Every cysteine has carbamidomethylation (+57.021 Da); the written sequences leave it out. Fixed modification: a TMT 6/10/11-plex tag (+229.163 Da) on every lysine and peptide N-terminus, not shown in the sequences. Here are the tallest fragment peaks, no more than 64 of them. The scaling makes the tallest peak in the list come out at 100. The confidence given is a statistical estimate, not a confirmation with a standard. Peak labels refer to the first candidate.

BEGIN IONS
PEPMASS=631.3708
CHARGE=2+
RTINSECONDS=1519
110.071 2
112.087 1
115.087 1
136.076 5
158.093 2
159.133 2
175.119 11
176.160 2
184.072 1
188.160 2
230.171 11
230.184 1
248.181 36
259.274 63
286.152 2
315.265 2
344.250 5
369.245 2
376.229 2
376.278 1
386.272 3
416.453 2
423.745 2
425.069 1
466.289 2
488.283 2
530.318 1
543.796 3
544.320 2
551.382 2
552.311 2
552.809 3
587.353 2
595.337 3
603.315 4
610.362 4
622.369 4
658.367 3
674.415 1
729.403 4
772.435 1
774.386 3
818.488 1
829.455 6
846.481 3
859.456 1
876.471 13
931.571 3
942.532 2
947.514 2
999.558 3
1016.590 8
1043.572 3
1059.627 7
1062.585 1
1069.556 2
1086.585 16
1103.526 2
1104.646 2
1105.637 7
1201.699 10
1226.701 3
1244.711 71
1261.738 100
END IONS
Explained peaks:
- 112.087: imm. R-NH3
- 158.093: y1-NH3
- 175.119: y1
- 230.171: tag ion
- 286.152: y3-NH3
- 386.272: b1
- 423.745: b6 2+
- 544.320: b9 2+
- 587.353: b3-NH3
- 622.369: parent-H2O 2+
- 658.367: y7
- 729.403: y8
- 772.435: b5-NH3
- 818.488: a6
- 829.455: b6-NH3
- 846.481: b6
- 876.471: y9
- 942.532: b7-NH3
- 999.558: b8-NH3
- 1016.590: b8
- 1261.738: parent
Interpretation: RFAGQGLGAR
Probability correct: 0.90
Chemical formula: C52[13C]4H93N18[15N]O14 | Precursor mass error: +1.3 ppm | Share of listed intensity explained: 39% | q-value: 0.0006 | Source protein: Uncharacterized N-acetyltransferase YesJ (yesJ, O31513) | Protein positions: 114-123

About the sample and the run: Organism(s): Bacillus subtilis PY79. Sample conditions: strain: PY79; material: mature spores; extract: high pH reversed-phase peptide fraction; fraction: 8. Proteolytic enzyme: trypsin. Measured on Orbitrap Fusion.